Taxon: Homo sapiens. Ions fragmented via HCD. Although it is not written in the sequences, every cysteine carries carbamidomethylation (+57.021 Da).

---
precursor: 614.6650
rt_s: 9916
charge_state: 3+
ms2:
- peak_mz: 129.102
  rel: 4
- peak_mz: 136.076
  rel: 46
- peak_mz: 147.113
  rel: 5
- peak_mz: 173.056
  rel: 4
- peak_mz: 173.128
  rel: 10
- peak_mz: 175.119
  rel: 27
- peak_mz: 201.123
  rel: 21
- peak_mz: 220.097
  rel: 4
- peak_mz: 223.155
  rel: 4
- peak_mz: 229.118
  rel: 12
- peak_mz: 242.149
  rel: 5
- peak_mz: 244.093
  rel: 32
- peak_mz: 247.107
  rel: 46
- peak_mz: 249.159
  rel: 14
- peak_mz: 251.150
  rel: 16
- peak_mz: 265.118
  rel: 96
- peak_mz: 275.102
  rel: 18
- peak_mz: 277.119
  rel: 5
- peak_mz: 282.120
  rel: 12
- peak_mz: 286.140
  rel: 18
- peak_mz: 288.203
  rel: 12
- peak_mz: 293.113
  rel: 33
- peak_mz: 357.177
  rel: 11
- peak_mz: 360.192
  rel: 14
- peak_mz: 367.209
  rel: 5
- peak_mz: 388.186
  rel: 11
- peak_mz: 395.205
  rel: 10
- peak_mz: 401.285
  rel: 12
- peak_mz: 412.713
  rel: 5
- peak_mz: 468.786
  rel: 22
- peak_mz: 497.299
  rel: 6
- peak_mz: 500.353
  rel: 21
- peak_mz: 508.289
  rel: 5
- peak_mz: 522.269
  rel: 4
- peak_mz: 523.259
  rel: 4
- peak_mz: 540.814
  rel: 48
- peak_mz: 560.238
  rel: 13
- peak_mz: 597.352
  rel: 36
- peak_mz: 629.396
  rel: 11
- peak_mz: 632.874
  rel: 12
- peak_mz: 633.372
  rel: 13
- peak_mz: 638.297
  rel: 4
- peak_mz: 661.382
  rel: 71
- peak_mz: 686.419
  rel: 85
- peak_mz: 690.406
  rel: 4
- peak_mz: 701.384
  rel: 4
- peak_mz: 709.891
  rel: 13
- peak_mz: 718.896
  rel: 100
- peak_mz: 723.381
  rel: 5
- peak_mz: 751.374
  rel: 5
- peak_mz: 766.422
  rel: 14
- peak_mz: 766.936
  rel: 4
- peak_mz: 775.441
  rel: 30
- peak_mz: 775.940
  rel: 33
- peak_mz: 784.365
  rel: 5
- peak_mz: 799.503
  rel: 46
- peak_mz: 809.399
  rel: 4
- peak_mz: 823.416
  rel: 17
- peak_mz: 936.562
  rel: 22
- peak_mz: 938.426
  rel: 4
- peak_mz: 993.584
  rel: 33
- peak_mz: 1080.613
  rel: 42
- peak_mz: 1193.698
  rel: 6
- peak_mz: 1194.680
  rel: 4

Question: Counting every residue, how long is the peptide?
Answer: Residue count: 17.

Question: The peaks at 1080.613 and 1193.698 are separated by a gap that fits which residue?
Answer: The gap comes to 113.085. The residue that fits is leucine or isoleucine (L/I), residue mass 113.084.

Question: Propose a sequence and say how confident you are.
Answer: {"EYIDGALSGHLGEVLIR": "high"}

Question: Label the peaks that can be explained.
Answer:
ion	m/z
Y immonium	136.076
internal DG	173.056
internal LS-CO	173.128
y1+	175.119
internal LS	201.123
internal HL-CO	223.155
internal ID	229.118
internal GAL	242.149
internal DGA	244.093
internal HL	251.150
a2+	265.118
b2-H2O+	275.102
internal SGH	282.120
internal IDG	286.140
y2+	288.203
b2+	293.113
internal IDGA	357.177
b3-H2O+	388.186
internal LSGH	395.205
y3+	401.285
y8++	468.786
y9++	497.299
y4+	500.353
y10++	540.814
b5-H2O+	560.238
y11++	597.352
y5+	629.396
y12++	632.874
y12++ isotope	633.372
y13++	661.382
y6+	686.419
y14-H2O++	709.891
y14++	718.896
y15++	775.441
y15++ isotope	775.940
y7+	799.503
y8+	936.562
y9+	993.584
y10+	1080.613
y11+	1193.698

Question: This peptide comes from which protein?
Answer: Small nuclear ribonucleoprotein F (SNRPF, P62306), residues 49 to 65.